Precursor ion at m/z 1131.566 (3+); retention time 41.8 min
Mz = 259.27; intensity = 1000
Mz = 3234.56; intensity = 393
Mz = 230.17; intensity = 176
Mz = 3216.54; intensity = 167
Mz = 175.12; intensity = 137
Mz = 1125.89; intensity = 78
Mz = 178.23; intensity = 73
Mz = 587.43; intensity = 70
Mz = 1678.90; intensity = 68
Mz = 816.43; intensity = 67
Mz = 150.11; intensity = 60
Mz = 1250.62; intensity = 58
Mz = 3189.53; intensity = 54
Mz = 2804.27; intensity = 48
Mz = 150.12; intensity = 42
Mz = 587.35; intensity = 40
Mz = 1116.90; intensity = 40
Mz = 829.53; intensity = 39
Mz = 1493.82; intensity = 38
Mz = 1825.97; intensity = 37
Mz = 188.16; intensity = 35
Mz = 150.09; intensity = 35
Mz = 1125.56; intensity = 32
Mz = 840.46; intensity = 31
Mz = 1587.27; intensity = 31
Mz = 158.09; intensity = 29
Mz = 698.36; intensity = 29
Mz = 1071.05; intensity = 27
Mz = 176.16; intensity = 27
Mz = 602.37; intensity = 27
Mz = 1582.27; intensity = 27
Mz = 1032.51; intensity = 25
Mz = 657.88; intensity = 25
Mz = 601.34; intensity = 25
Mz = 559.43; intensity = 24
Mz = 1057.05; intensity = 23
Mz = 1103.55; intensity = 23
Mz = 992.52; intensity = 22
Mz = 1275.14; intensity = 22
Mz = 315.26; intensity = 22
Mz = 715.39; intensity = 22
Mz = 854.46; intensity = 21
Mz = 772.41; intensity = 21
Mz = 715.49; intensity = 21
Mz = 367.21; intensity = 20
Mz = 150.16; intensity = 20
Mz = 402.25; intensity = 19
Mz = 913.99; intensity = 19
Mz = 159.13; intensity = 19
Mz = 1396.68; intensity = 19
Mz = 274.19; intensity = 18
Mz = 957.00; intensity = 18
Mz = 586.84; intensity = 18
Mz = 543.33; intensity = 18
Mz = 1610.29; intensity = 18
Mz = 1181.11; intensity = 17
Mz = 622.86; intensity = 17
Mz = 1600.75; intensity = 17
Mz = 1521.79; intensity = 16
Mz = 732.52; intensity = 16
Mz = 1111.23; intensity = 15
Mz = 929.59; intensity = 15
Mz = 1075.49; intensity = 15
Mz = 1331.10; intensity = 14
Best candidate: [+229.1629]-K[+229.1629]QNQQSAAGQGQFGTEFASETNAQQVR, carrying an aluminium ion in place of three protons (+23.958 Da) at an undetermined site
Estimated probability: 90%
Protein match: Small, acid-soluble spore protein gamma-type (sspE, P07784) | Protein positions: 17-43 | Protein's organism: Bacillus subtilis | Precursor neutral mass: 3391.676 Da
Peak annotations: 158.09 y1-NH3+, 175.12 y1+, 230.17 cleaved tag, 274.19 y2+, 402.25 y3+, 543.33 b5++, 559.43 a1+, 586.84 b6++, 587.43 b1+, 601.34 y5+, 657.88 b8++, 698.36 y6-NH3+, 715.39 y6+, 715.49 b2+, 816.43 y7+, 829.53 b3+, 1032.51 y9+, 1075.49 y20++, 1103.55 y10+, 1125.56 precursor-H2O+++, 1125.89 precursor-NH3+++, 1250.62 y11+, 1396.68 b22++

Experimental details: The sample was prepared from Bacillus subtilis PY79. Conditions of this sample: strain: PY79; material: mature spores; extract: high pH reversed-phase peptide fraction; fraction: 4. Proteins were cut into peptides with trypsin. Spectra were acquired on Orbitrap Fusion.